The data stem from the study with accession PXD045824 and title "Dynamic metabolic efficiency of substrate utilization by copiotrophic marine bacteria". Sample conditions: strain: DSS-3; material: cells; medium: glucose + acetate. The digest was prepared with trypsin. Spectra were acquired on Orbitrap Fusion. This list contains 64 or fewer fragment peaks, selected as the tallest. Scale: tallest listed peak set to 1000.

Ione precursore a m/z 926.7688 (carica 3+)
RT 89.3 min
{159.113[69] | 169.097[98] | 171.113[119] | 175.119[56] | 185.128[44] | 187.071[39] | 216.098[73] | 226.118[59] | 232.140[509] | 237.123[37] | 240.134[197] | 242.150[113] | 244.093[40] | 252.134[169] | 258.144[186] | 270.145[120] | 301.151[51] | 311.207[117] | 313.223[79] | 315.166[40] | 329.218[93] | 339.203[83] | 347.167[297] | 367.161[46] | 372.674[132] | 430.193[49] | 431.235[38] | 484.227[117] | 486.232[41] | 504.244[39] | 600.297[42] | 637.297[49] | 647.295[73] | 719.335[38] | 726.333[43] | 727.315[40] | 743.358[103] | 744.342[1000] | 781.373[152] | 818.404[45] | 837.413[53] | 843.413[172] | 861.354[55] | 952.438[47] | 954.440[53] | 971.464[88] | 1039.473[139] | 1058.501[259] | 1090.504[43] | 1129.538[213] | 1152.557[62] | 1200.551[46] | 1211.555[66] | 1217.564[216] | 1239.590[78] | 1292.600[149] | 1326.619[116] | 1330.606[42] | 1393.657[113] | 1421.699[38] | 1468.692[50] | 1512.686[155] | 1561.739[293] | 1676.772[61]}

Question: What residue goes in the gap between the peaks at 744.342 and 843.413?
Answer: Subtraction gives 99.071, which matches the residue mass of valine (V) (99.068).

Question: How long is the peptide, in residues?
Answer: Number of residues: 27.

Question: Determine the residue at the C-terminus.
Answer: Arginine, written R.

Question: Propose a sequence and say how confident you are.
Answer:
  IGSVGGESTNSLDPATYASQVPYHN[+0.9840]GR, probability 99%

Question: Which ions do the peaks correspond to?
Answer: 169.097 internal-PA, 171.113 b2, 175.119 y1, 187.071 internal-GE, 216.098 internal-TN, 232.140 y2, 240.134 b3-H2O, 244.093 internal-GGE, 252.134 internal-PAT-H2O, 258.144 b3, 270.145 internal-PAT, 301.151 internal-GSVG, 315.166 internal-NSL, 339.203 b4-H2O, 347.167 y3, 372.674 y6++, 430.193 internal-NSLD, 484.227 y4, 504.244 internal-PATYA, 600.297 b7, 647.295 y5, 727.315 y6-NH3, 744.342 y6, 781.373 y14++, 843.413 y7, 954.440 y8-NH3, 971.464 y8, 1058.501 y9, 1129.538 y10, 1211.555 y23++, 1217.564 b13, 1292.600 y11, 1393.657 y12, 1468.692 b16-H2O, 1561.739 y14, 1676.772 y15

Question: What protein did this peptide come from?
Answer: Peptide/nickel/opine uptake family ABC transporter, periplasmic substrate-binding protein (SPO2995, Q5LP55, Ruegeria pomeroyi), residues 88 to 114.

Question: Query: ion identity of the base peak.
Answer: The peak at m/z 744.342 comes from y6, that is, the last 6 residues (PYHNGR), charge 1+.